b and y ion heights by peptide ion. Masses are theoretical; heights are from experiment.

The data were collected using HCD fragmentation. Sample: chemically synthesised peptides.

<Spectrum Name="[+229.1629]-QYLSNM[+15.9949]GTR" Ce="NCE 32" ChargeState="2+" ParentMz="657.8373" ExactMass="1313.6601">
<peaks>
  <Peak mz="175.119" intensity="66.7" ann="y1"/>
  <Peak mz="333.188" intensity="16.7" ann="y3"/>
  <Peak mz="358.229" intensity="100.0" ann="b1"/>
  <Peak mz="521.292" intensity="50.0" ann="b2"/>
  <Peak mz="634.376" intensity="66.7" ann="b3"/>
  <Peak mz="681.298" intensity="16.7" ann="y6"/>
  <Peak mz="721.408" intensity="33.3" ann="b4"/>
  <Peak mz="794.383" intensity="16.7" ann="y7"/>
  <Peak mz="835.451" intensity="50.0" ann="b5"/>
  <Peak mz="957.446" intensity="50.0" ann="y8"/>
  <Peak mz="1140.556" intensity="16.7" ann="b8"/>
</peaks>
</Spectrum>

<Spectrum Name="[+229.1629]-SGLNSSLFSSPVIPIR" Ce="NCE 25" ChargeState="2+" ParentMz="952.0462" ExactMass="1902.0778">
<peaks>
  <Peak mz="175.119" intensity="43.0" ann="y1"/>
  <Peak mz="288.203" intensity="2.0" ann="y2"/>
  <Peak mz="317.202" intensity="30.0" ann="b1"/>
  <Peak mz="374.224" intensity="12.0" ann="b2"/>
  <Peak mz="385.256" intensity="100.0" ann="y3"/>
  <Peak mz="487.308" intensity="39.0" ann="b3"/>
  <Peak mz="498.340" intensity="12.0" ann="y4"/>
  <Peak mz="601.351" intensity="31.0" ann="b4"/>
  <Peak mz="688.383" intensity="18.0" ann="b5"/>
  <Peak mz="694.461" intensity="40.0" ann="y6"/>
  <Peak mz="775.415" intensity="22.0" ann="b6"/>
  <Peak mz="781.493" intensity="20.0" ann="y7"/>
  <Peak mz="868.525" intensity="30.0" ann="y8"/>
  <Peak mz="888.499" intensity="36.0" ann="b7"/>
  <Peak mz="1015.594" intensity="32.0" ann="y9"/>
  <Peak mz="1035.567" intensity="27.0" ann="b8"/>
  <Peak mz="1122.599" intensity="20.0" ann="b9"/>
  <Peak mz="1128.678" intensity="15.0" ann="y10"/>
  <Peak mz="1209.631" intensity="32.0" ann="b10"/>
  <Peak mz="1215.710" intensity="17.0" ann="y11"/>
  <Peak mz="1302.742" intensity="19.0" ann="y12"/>
  <Peak mz="1405.752" intensity="17.0" ann="b12"/>
  <Peak mz="1416.785" intensity="23.0" ann="y13"/>
  <Peak mz="1518.837" intensity="50.0" ann="b13"/>
  <Peak mz="1529.869" intensity="5.0" ann="y14"/>
  <Peak mz="1586.890" intensity="16.0" ann="y15"/>
  <Peak mz="1728.973" intensity="10.0" ann="b15"/>
</peaks>
</Spectrum>

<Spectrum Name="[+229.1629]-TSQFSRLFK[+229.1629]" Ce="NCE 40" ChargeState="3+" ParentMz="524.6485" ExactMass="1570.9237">
<peaks>
  <Peak mz="262.176" intensity="2.0" ann="y2++"/>
  <Peak mz="331.218" intensity="21.0" ann="b1"/>
  <Peak mz="376.276" intensity="72.0" ann="y1"/>
  <Peak mz="396.768" intensity="5.0" ann="y4++"/>
  <Peak mz="418.250" intensity="26.0" ann="b2"/>
  <Peak mz="440.284" intensity="5.0" ann="y5++"/>
  <Peak mz="468.759" intensity="32.0" ann="b6++"/>
  <Peak mz="513.819" intensity="7.0" ann="y6++"/>
  <Peak mz="523.344" intensity="100.0" ann="y2"/>
  <Peak mz="546.308" intensity="83.0" ann="b3"/>
  <Peak mz="577.848" intensity="6.0" ann="y7++"/>
  <Peak mz="598.835" intensity="8.0" ann="b8++"/>
  <Peak mz="621.364" intensity="21.0" ann="y8++"/>
  <Peak mz="636.428" intensity="60.0" ann="y3"/>
  <Peak mz="693.377" intensity="37.0" ann="b4"/>
  <Peak mz="780.409" intensity="18.0" ann="b5"/>
  <Peak mz="879.561" intensity="2.0" ann="y5"/>
  <Peak mz="1026.630" intensity="2.0" ann="y6"/>
  <Peak mz="1196.662" intensity="2.0" ann="b8"/>
</peaks>
</Spectrum>

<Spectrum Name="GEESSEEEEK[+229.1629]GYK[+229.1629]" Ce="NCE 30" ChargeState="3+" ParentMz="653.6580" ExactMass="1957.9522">
<peaks>
  <Peak mz="187.071" intensity="8.0" ann="b2"/>
  <Peak mz="316.114" intensity="5.0" ann="b3"/>
  <Peak mz="376.276" intensity="33.0" ann="y1"/>
  <Peak mz="403.146" intensity="12.0" ann="b4"/>
  <Peak mz="477.313" intensity="34.0" ann="y4++"/>
  <Peak mz="490.178" intensity="5.0" ann="b5"/>
  <Peak mz="539.339" intensity="8.0" ann="y2"/>
  <Peak mz="541.834" intensity="40.0" ann="y5++"/>
  <Peak mz="596.361" intensity="42.0" ann="y3"/>
  <Peak mz="606.355" intensity="70.0" ann="y6++"/>
  <Peak mz="670.877" intensity="80.0" ann="y7++"/>
  <Peak mz="735.398" intensity="53.0" ann="y8++"/>
  <Peak mz="778.914" intensity="100.0" ann="y9++"/>
</peaks>
</Spectrum>

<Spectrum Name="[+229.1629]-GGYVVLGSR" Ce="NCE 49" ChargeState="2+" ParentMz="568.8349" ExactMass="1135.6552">
<peaks>
  <Peak mz="175.119" intensity="44.0" ann="y1"/>
  <Peak mz="262.151" intensity="6.0" ann="y2"/>
  <Peak mz="287.192" intensity="8.0" ann="b1"/>
  <Peak mz="319.172" intensity="10.0" ann="y3"/>
  <Peak mz="344.213" intensity="24.0" ann="b2"/>
  <Peak mz="432.257" intensity="9.0" ann="y4"/>
  <Peak mz="507.276" intensity="100.0" ann="b3"/>
  <Peak mz="531.325" intensity="7.0" ann="y5"/>
  <Peak mz="606.345" intensity="86.0" ann="b4"/>
  <Peak mz="630.393" intensity="4.0" ann="y6"/>
  <Peak mz="705.413" intensity="27.0" ann="b5"/>
  <Peak mz="793.457" intensity="2.0" ann="y7"/>
  <Peak mz="818.497" intensity="2.0" ann="b6"/>
  <Peak mz="850.478" intensity="3.0" ann="y8"/>
  <Peak mz="875.519" intensity="1.0" ann="b7"/>
</peaks>
</Spectrum>